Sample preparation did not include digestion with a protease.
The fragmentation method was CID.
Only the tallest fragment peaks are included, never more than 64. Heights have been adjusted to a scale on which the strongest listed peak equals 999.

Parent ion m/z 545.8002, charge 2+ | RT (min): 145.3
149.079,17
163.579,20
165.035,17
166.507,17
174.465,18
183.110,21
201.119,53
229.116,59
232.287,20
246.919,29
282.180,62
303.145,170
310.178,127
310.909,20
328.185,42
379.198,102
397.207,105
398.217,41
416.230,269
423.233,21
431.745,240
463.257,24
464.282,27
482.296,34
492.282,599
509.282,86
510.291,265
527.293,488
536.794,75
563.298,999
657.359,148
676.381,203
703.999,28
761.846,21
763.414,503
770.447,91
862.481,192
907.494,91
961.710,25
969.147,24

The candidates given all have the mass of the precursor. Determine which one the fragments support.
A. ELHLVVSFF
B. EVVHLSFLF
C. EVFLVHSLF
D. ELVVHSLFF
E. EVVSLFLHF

E: EVVSLFLHF.

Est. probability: 99%
Interpreted peaks:
  563.298 y4
  763.414 y6
  416.230 y3
  510.291 b5-18
  431.745 y7(2+)
  676.381 y5
  862.481 y7
  303.145 y2
  657.359 b6-18
  310.178 b3-18
  397.207 b4-18
  770.447 b7-18
  536.794 precursor-18(2+)
  229.116 b2
  328.185 b3
  398.217 y3-18
  463.257 b8(2+)